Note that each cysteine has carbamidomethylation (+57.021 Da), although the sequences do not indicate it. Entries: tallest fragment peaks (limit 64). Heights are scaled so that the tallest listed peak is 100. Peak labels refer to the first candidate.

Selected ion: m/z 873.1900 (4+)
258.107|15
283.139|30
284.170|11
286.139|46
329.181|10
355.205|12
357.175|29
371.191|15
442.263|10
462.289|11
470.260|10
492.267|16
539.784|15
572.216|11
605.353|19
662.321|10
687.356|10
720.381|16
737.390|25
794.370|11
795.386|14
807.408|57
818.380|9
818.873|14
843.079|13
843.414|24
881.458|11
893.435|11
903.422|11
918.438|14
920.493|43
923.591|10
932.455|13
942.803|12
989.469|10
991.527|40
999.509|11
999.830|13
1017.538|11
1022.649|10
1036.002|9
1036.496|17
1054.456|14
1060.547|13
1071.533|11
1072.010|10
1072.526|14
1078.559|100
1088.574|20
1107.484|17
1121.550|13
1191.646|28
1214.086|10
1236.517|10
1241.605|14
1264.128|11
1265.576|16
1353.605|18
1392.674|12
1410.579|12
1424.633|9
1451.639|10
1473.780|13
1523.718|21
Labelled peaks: 284.17 (y2), 355.21 (y3), 492.27 (y4), 605.35 (y5), 720.38 (y6), 807.41 (y7), 920.49 (y8), 991.53 (y9), 1078.56 (y10), 539.78 (y10++), 1191.65 (y11), 1473.78 (y14), 737.39 (y14++), 1036.00 (y19++), 1071.53 (y20++), 1264.13 (y24++), 843.08 (y24+++), 942.80 (y27+++), 999.51 (y29+++), 1060.55 (y10-H2O), 1241.61 (b24-NH3++), 258.11 (internal ADA), 283.14 (internal PNA), 286.14 (internal VAD), 329.18 (internal LTN), 357.18 (internal VADA), 371.19 (internal ADAL), 843.41 (y24+++ isotope), 1036.50 (y19++ isotope)
Putative peptide: (+43.01)-HGKKVADALTNAVAHVDDMPNALSALSDLHAHK
P(correct): 0.90
Calculated mass: 3488.7583 Da
Mass error: -7.8 ppm
Backbone bonds with an ion: 16 of 32
From protein: Hemoglobin subunit alpha (HBA1, P69905)
Location: 59-91
Species: Homo sapiens
Precursor neutral mass: 3488.731 Da

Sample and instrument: Sample species: Homo sapiens. Sample conditions: material: lung tissue; clinical group: adjacent non-malignant lung tissue; method: nanoLC-MS/MS, Q Exactive Plus, data-dependent, label-free. Fragment ions were generated by HCD.